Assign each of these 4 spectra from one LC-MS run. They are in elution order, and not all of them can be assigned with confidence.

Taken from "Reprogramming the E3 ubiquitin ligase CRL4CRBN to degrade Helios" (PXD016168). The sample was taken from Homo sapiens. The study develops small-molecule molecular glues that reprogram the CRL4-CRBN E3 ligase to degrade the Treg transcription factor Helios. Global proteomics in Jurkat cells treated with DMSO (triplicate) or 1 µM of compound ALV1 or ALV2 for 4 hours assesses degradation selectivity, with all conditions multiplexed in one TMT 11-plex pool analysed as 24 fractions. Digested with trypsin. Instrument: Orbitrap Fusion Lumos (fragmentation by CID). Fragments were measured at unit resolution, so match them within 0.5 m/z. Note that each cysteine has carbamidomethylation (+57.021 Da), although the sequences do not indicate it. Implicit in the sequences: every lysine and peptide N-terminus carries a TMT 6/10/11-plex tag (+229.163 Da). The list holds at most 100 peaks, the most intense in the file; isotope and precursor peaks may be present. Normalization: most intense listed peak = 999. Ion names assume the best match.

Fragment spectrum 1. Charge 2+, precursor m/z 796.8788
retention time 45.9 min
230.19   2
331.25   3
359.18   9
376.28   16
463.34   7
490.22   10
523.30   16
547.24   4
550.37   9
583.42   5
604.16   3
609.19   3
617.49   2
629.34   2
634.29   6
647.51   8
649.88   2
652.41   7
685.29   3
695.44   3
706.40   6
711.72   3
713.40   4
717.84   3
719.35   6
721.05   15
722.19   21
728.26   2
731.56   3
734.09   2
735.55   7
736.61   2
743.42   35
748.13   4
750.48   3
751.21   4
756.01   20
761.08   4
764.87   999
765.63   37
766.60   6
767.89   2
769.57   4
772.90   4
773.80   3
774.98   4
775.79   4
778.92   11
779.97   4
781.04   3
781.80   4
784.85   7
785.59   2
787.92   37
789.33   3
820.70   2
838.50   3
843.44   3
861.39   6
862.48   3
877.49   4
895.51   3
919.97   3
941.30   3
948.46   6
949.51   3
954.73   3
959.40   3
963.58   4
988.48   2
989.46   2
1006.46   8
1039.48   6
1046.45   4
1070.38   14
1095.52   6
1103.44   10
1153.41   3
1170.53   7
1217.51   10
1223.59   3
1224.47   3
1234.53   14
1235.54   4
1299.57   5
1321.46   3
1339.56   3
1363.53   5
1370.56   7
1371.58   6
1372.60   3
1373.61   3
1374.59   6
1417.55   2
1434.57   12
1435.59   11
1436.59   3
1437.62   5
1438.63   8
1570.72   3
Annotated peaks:
787.92,prec-18^2
Top candidate: EMGSCM(+15.99)EFK [0.80]; else EM(+15.99)GSCMEFK [0.10]

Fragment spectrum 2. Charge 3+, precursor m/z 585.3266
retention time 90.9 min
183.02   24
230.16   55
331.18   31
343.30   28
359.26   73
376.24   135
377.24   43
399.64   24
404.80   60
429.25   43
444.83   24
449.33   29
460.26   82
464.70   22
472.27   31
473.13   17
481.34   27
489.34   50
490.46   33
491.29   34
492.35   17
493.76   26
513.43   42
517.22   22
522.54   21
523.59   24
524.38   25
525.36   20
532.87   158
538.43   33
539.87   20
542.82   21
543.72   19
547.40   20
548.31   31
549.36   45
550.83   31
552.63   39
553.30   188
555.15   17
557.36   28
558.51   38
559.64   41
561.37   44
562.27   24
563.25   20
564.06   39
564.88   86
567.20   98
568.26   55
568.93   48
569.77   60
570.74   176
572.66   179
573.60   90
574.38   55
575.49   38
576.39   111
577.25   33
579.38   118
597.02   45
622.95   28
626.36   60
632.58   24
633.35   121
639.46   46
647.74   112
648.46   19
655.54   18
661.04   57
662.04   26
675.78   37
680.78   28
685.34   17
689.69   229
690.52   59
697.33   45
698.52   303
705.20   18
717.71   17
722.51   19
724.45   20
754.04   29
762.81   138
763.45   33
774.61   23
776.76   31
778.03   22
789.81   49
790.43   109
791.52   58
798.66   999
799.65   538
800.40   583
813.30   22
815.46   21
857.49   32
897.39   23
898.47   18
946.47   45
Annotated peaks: no ion series assigned
Top candidate: unidentified

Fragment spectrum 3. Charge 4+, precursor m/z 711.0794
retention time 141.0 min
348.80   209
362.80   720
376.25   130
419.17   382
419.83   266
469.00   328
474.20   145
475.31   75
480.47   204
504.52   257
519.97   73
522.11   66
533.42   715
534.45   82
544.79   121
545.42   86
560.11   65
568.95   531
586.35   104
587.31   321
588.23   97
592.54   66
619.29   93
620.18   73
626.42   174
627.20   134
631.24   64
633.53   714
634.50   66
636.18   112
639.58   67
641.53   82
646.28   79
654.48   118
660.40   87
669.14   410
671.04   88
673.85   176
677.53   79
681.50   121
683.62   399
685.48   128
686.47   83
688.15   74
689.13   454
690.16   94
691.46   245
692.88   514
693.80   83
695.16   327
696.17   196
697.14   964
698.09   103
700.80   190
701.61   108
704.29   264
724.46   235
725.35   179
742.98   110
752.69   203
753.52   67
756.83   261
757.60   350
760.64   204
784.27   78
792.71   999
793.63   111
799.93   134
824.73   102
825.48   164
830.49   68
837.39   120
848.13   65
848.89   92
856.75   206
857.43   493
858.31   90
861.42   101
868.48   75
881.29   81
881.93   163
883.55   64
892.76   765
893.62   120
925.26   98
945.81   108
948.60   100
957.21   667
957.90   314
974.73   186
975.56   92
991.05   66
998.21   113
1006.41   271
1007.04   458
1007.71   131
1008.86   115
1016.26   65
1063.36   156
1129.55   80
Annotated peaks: no ion series assigned
Top candidate: unknown

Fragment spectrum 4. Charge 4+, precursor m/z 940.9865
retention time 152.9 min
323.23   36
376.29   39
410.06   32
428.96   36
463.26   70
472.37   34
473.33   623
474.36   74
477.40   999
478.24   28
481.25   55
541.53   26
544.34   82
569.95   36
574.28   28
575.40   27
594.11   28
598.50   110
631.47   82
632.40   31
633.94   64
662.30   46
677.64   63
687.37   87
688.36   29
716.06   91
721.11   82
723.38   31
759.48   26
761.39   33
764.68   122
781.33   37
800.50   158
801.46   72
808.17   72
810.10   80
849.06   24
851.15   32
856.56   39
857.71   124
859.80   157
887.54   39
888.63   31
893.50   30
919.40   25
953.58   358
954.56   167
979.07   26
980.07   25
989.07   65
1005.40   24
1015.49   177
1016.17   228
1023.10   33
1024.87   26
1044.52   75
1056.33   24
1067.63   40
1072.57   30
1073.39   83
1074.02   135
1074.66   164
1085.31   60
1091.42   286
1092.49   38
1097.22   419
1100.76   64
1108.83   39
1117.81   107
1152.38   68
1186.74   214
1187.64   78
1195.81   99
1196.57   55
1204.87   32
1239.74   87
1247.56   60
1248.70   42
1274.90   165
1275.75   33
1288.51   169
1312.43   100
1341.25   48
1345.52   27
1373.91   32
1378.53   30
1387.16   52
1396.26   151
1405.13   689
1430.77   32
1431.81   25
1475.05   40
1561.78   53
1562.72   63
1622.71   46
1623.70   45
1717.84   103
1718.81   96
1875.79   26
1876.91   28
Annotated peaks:
376.29,y1
473.33,y2
474.36,y2 iso1
477.40,y7^2
544.34,y3
569.95,y9^2
574.28,b3
598.50,y10^2
631.47,y4
632.40,y4 iso1
687.37,b4
688.36,b4 iso1
716.06,b11^2
721.11,y13^2
759.48,y5
764.68,y14^2
800.50,b5
801.46,b5 iso1
810.10,b13^2
856.56,y6
857.71,y16^2
887.54,b6
953.58,y7
954.56,y7 iso1
979.07,y19^2
989.07,b17^2
1015.49,b7
1072.57,b8
1074.02,b19^2
1100.76,y22^2
1117.81,b20^2
1186.74,b9
1187.64,b9 iso1
1195.81,y10 or b22-18^2
1239.74,y24^2
1274.90,b24-18^2
1288.51,y25^2
1312.43,b25^2
1373.91,y27^2
1405.13,b27^2
1430.77,b11
1431.81,b11 iso1
1561.78,b12
1562.72,b12 iso1
1717.84,b14
1718.81,b14 iso1
Top candidate: SQEILSQGNPFMGVSATAVSSSSAGGQPPQSAPK [0.99]
Elemental formula: C155[13C]8H264N42[15N]2O55S
Monoisotopic mass: 3759.9143 Da
Share of listed intensity explained: 65%
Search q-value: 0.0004